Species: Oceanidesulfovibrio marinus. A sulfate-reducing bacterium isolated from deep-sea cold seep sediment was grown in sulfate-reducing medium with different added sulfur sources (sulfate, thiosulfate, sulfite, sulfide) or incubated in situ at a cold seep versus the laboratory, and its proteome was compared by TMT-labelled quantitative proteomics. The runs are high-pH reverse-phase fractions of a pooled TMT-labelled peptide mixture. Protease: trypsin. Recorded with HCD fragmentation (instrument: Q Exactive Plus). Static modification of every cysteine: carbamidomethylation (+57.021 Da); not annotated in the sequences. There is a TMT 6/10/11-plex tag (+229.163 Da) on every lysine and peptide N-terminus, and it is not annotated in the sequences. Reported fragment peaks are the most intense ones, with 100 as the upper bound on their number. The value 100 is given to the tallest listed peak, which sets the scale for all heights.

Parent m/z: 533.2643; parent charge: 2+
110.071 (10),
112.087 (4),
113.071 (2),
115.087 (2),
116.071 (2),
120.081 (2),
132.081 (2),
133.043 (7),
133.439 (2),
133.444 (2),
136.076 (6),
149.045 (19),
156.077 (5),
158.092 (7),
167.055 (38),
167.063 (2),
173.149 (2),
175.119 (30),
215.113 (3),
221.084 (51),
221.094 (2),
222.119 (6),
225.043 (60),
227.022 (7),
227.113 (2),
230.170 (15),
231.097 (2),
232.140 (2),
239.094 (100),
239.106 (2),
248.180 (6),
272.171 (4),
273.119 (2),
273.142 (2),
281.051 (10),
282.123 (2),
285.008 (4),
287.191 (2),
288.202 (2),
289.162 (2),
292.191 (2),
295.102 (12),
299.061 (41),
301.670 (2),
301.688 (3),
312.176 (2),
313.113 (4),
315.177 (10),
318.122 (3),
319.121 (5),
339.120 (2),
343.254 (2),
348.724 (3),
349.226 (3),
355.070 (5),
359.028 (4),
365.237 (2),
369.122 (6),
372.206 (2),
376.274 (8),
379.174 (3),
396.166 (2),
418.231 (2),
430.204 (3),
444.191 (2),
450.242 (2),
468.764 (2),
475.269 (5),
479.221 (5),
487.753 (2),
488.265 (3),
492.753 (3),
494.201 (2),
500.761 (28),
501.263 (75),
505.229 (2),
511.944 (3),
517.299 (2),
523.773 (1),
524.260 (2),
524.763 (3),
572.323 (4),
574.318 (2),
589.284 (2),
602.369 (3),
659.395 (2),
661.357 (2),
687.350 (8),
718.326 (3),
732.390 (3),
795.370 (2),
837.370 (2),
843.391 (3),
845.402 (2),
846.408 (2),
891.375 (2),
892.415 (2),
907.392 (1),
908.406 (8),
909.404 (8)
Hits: {"INDDM(ox)GR": "98%"}
PTMs: oxidation on M5; Chemical formula: C39[13C]4H73N12[15N]O16S; Monoisotopic mass: 1064.5123 Da; Protein match: Nucleotide sugar dehydrogenase (DQK91_13895, A0A6P1ZHS2); Residues: 294-300; Precursor neutral mass: 1064.514 Da; Residues the ladder does not order: N2-D3
Peak identities: y1 175.119, y2 232.140, y3 379.174, y4 494.201, b1 343.254, b3 572.323, b4 687.350, y1-NH3 158.092, y2-NH3 215.113, y3-CH4SO 315.177, y4-CH4SO 430.204, y4-NH3^2+ 239.094, precursor-CH4SO^2+ 501.263, precursor-H2O^2+ 524.260, imm R-NH3 112.087, tag ion 230.170, precursor-H2O^2+ isotope 524.763